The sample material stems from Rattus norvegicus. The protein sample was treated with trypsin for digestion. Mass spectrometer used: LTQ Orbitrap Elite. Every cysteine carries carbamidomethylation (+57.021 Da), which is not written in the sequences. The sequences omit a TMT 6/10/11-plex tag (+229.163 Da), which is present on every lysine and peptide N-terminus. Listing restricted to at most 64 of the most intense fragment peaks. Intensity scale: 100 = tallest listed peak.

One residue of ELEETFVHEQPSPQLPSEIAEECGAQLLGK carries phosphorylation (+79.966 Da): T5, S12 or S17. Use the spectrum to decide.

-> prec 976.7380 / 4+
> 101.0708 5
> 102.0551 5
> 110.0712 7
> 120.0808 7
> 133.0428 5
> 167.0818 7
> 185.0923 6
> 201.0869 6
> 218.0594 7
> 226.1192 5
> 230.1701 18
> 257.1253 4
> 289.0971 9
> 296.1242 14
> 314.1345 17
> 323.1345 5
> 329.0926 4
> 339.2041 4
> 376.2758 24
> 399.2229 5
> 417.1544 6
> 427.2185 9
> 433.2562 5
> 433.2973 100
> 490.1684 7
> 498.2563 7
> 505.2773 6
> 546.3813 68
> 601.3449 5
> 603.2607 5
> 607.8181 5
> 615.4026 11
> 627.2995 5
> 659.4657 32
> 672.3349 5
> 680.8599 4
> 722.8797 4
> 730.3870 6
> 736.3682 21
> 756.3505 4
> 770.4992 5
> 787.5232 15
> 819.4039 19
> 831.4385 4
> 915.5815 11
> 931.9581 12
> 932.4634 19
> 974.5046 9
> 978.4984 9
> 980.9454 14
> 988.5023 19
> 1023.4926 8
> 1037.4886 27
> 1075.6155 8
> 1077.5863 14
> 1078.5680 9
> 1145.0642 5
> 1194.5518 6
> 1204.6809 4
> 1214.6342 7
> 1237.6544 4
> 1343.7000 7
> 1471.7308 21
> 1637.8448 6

b14^2 at 980.9454 and b15^2 at 1037.4886 can be matched with the modification on S12, but not with it on S17. It is S12, and not T5, that fits b10^2 at 736.3682, b6 at 978.4984 and b10 at 1471.7308. The residue carrying it is S12: ELEETFVHEQPS[Phospho]PQLPSEIAEECGAQLLGK.

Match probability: 99%
Matched peaks: 376.2758 = y1, 433.2973 = y2, 546.3813 = y3, 659.4657 = y4, 787.5232 = y5, 915.5815 = y7, 1075.6155 = y8, 601.3449 = b3, 730.3870 = b4, 831.4385 = b5, 978.4984 = b6, 1214.6342 = b8, 607.8181 = b8^2, 672.3349 = b9^2, 1471.7308 = b10, 736.3682 = b10^2, 980.9454 = b14^2, 1037.4886 = b15^2, 770.4992 = y5-NH3, 819.4039 = b12-H3PO4^2, 931.9581 = b14-H3PO4^2, 988.5023 = b15-H3PO4^2, 1145.0642 = b18-H3PO4^2, 167.0818 = internal PS-H2O, 185.0923 = internal PS, 201.0869 = internal AE, 218.0594 = internal CG, 226.1192 = internal QP, 257.1253 = internal GAQ, 289.0971 = internal CGA, 296.1242 = internal PSE-H2O, 314.1345 = internal PSE, 339.2041 = internal PQL, 417.1544 = internal CGAQ, 427.2185 = internal LPSE, 490.1684 = internal QPS[Phospho]P, 498.2563 = internal PSEIA, 627.2995 = internal PSEIAE, 101.0708 = immonium Q, 102.0551 = immonium E, 110.0712 = immonium H, 120.0808 = immonium F, 133.0428 = immonium C(cam), 230.1701 = whole tag, 932.4634 = b14-H3PO4^2 iso1